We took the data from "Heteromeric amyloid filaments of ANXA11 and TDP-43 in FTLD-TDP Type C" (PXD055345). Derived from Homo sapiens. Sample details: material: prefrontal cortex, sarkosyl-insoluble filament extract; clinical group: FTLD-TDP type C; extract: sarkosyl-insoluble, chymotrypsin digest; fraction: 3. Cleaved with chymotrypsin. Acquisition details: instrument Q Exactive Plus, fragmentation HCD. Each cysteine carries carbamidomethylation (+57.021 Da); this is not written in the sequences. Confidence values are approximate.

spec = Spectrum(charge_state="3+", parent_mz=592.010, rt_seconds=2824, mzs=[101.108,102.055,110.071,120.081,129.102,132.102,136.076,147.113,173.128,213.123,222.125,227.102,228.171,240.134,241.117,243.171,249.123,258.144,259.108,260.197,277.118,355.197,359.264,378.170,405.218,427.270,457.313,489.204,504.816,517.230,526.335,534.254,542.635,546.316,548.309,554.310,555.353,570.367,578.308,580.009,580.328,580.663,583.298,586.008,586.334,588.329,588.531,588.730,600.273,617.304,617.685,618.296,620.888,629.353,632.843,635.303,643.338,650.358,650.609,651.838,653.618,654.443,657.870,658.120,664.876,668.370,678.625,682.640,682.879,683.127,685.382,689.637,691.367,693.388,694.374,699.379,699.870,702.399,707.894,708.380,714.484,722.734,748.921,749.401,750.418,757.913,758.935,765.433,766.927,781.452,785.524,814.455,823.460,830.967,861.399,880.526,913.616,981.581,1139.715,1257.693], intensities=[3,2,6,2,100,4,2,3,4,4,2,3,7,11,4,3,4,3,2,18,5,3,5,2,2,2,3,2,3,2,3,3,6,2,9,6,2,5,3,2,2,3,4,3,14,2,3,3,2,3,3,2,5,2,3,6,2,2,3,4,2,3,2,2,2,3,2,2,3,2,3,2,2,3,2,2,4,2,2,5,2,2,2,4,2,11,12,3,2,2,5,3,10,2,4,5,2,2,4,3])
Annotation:
  132.102 y1 +L
  260.197 y2 +K
  359.264 y3 +V
  714.484 y6 +NKI
  785.524 y7 +A
  913.616 y8 +K
  457.313 y8++
  1139.715 y10 +PE
  620.888 y11++ +T
  758.935 y13++ +FE
  823.460 y14++ +E
  258.144 b2 +KE
  405.218 b3 +F
  534.254 b4 +E
  635.303 b5 +T
  861.399 b7 +PE
  651.838 b11++
  708.380 b12++ +I
  757.913 b13++ +V
  243.171 y2-NH3
  814.455 y14-H2O++
  240.134 b2-H2O
  241.117 b2-NH3
  517.230 b4-NH3
  699.379 b12-H2O++
  699.870 b12-NH3++
  749.401 b13-NH3++
  101.108 a1
  586.008 parent-H2O+++
  586.334 parent-NH3+++
  355.197 internal PEK
  668.370 internal PEKANK
  102.055 imm(E)
  120.081 imm(F)
Proposed peptide: KEFETPEKANKIVKL (prob. 99%)
PTMs: none
Formula: C81H136N20O24
Theoretical neutral mass: 1773.0036 Da
Explained intensity: 38%
Bond coverage: 12 of 14
Species: Homo sapiens